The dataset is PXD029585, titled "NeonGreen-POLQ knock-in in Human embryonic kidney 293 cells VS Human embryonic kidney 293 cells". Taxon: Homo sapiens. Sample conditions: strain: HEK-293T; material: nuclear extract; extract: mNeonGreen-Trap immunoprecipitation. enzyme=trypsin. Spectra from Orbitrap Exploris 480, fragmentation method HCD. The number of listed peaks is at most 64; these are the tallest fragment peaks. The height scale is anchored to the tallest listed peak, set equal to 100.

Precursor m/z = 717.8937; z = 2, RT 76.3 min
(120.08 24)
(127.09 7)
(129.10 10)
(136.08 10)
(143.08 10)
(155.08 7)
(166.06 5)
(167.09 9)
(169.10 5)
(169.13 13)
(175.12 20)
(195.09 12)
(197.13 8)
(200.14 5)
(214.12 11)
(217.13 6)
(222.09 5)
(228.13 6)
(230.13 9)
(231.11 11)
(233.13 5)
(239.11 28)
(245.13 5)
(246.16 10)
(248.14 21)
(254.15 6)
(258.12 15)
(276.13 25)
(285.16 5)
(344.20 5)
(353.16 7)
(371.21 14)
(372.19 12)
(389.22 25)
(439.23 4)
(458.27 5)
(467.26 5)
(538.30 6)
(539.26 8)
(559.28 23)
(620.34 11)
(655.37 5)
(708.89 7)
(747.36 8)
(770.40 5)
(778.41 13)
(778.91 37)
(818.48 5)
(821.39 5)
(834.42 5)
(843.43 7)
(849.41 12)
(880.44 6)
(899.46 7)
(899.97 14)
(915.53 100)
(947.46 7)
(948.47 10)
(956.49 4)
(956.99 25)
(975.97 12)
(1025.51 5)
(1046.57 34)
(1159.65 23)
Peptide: QFIMPVVSAISSR, near certain
Formula: C64H107N17O18S
Calculated monoisotopic mass: 1433.7701 Da
Precursor mass error: +1.9 ppm
Share of listed intensity explained: 46%
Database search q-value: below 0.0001
Source protein: Histone-lysine N-methyltransferase 2A (KMT2A, Q03164)
Location: 408-420
Observed mass: 1433.773 Da
Residues whose order the peaks leave open: Q1-F2, S8-S12
Assigned peaks:
175.12,y1
620.34,y6
818.48,y8
915.53,y9
458.27,y9++
1046.57,y10
1159.65,y11
276.13,b2
389.22,b3
258.12,b2-H2O
371.21,b3-H2O
372.19,b3-NH3
956.49,b9-NH3
248.14,a2
708.89,prec-H2O++
169.13,int. PV-CO
197.13,int. PV
120.08,immonium F